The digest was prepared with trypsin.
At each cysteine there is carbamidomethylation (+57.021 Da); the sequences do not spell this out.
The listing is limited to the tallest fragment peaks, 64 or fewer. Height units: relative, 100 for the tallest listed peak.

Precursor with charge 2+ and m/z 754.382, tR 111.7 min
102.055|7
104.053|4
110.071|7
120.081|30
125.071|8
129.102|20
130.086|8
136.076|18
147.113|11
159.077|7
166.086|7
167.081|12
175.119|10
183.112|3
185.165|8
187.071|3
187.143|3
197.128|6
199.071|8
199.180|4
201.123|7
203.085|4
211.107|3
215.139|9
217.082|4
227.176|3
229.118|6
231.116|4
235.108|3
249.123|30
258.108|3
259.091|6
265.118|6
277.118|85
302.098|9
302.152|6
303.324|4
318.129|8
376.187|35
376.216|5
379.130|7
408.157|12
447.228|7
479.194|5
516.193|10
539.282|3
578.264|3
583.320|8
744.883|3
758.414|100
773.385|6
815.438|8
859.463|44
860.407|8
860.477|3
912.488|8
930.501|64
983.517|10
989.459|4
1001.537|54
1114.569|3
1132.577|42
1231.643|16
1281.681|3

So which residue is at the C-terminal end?
Residue: arginine (R).

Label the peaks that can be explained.
175.119 (y1); 447.228 (y4); 758.414 (y7); 859.463 (y8); 930.501 (y9); 1001.537 (y10); 1132.577 (y11); 1231.643 (y12); 277.118 (b2); 376.187 (b3); 578.264 (b5); 912.488 (y9-H2O); 983.517 (y10-H2O); 1114.569 (y11-H2O); 249.123 (a2); 183.112 (int LS-H2O); 187.143 (int TL-CO); 197.128 (int TL-H2O); 201.123 (int LS); 203.085 (int MA); 211.107 (int EV-H2O); 215.139 (int TL); 229.118 (int EV); 231.116 (int VM); 302.152 (int VMA); 102.055 (immonium E); 104.053 (immonium M); 120.081 (immonium F)

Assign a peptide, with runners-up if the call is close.
FEVMAATPTLSNAR (confidence 0.99)